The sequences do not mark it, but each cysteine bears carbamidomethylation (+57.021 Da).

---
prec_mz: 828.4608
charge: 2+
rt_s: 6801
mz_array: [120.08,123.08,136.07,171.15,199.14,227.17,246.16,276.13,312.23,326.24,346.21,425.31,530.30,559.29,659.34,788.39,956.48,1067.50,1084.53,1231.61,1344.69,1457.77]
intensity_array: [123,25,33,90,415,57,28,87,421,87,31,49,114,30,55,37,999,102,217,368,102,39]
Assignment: VVLLFQPAEEGLGGAR (0.99)
PTMs: none
Chemical formula: C75H122N20O22
Intensity explained: 97%
Backbone bonds with an ion: 9 of 15
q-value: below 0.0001
From protein: Peptidase M20 dimerisation domain-containing protein (CHLRE_12g560800v5, A0A2K3D5H2)
Species: Chlamydomonas reinhardtii
Fragment ions:
m/z 120.08: imm(F)
m/z 171.15: a(2)
m/z 199.14: b(2)
m/z 227.17: int. LL
m/z 246.16: y(2)
m/z 276.13: int. FQ
m/z 312.23: b(3)
m/z 326.24: int. VLL
m/z 425.31: b(4)
m/z 530.30: y(6)
m/z 659.34: y(7)
m/z 788.39: y(8)
m/z 956.48: y(10)
m/z 1067.50: y(11)-NH3
m/z 1084.53: y(11)
m/z 1231.61: y(12)
m/z 1344.69: y(13)
m/z 1457.77: y(14)

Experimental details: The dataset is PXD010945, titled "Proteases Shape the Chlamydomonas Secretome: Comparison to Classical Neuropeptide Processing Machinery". The analysed material came from Chlamydomonas reinhardtii. Experimental condition: material: soluble secretome of mating gametes; extract: SDS-PAGE gel slice, tryptic digest. The protein sample was treated with trypsin for digestion. MS used: Orbitrap Fusion.